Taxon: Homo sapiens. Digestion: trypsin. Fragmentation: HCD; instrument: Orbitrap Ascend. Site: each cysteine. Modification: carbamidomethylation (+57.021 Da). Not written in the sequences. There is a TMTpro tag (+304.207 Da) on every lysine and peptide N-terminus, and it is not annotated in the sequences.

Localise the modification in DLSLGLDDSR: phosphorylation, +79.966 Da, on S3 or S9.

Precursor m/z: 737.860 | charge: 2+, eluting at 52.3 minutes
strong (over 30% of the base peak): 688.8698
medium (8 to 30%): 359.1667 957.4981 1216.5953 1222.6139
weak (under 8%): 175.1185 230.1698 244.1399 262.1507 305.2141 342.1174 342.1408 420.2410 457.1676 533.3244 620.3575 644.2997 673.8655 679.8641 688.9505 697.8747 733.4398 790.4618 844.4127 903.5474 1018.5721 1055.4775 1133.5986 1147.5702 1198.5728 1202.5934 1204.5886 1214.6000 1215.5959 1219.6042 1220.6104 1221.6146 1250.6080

S9, not S3, is consistent with b5 at 790.4618, b7 at 1018.5721 and b8 at 1133.5986. S9 carries the modification: DLSLGLDDS[Phospho]R.

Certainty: very strong
Fragment assignments: y1 175.1185; y2 342.1174; y9 1055.4775; b1 420.2410; b2 533.3244; b3 620.3575; b4 733.4398; b5 790.4618; b6 903.5474; b7 1018.5721; b8 1133.5986; y2-98 244.1399; y3-98 359.1667; y6-98 644.2997; y8-98 844.4127; y9-98 957.4981; prec-98^2 688.8698; intact tag 305.2141